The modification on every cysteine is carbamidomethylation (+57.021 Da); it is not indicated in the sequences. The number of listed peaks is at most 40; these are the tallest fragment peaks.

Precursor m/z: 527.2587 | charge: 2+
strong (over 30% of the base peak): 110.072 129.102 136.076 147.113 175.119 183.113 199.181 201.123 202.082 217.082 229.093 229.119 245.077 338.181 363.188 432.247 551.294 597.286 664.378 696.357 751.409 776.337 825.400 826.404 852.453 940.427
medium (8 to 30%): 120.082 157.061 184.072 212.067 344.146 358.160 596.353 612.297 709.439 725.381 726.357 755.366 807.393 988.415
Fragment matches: 129.102 -> y1-H2O, 136.076 -> imm. Y, 147.113 -> y1, 201.123 -> a2, 229.119 -> b2, 344.146 -> internal-DEV, 358.160 -> b3, 363.188 -> y3, 597.286 -> y5, 696.357 -> y6, 807.393 -> y7-H2O, 825.400 -> y7, 940.427 -> y8
Best hit: LDEVAYSEK (very strong)
Modifications: none | Molecular formula: C46H72N10O18 | Calculated monoisotopic mass: 1052.5026 Da | Precursor error: +0.2 ppm | Share of listed intensity explained: 37% | Measured neutral mass: 1052.503 Da | Specificity: one end was not made by the enzyme | Order not shown by the fragments: A5-Y6, S7-E8

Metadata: Source species: Dreissena rostriformis bugensis. Recorded for this sample: material: digestive gland. The proteins had been digested by trypsin. What were the spectra measured on? Q Exactive HF-X.